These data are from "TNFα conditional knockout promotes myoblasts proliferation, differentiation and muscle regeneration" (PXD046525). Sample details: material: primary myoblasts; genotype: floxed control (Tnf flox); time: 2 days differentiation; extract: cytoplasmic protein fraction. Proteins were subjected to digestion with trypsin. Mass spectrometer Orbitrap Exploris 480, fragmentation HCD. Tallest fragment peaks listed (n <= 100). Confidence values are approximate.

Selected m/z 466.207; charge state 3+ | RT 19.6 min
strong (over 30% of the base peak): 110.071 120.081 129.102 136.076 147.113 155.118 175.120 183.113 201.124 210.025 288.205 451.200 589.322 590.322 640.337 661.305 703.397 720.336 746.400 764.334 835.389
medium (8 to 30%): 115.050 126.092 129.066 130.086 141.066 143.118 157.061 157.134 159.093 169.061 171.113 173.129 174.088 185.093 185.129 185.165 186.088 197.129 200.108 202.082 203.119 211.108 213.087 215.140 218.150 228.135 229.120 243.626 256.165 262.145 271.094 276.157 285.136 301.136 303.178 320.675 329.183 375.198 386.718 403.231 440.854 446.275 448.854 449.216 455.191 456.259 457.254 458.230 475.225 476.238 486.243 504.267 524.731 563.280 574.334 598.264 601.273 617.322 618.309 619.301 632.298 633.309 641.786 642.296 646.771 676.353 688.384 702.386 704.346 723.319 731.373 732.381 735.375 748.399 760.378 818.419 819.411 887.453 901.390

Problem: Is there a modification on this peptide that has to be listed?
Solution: Nope.

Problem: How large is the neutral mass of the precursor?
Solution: The expression (m/z − 1.00728) × 3 evaluates to 1395.599 Da.

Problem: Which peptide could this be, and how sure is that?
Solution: NSFFHYDSHSR
Posterior probability: 0.99

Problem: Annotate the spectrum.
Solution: {"110.071": "immonium H", "120.081": "immonium F", "136.076": "immonium Y", "174.088": "a(2)", "175.120": "y(1)", "200.108": "y(3)++", "202.082": "b(2)", "243.626": "y(4)++", "301.136": "y(5)++", "451.200": "y(7)++", "486.243": "y(4)", "524.731": "y(8)++", "598.264": "y(9)++", "601.273": "y(5)", "641.786": "y(10)++", "764.334": "y(6)", "901.390": "y(7)"}

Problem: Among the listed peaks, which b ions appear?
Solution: b2.

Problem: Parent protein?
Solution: Sentrin-specific protease 8 (Senp8, Q9D2Z4), residues 113 to 123.

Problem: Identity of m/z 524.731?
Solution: m/z 524.731 is y(8)++: the last 8 residues (FHYDSHSR), charge 2+.

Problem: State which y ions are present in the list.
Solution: y1, y3, y4, y5, y6, y7, y8, y9 and y10.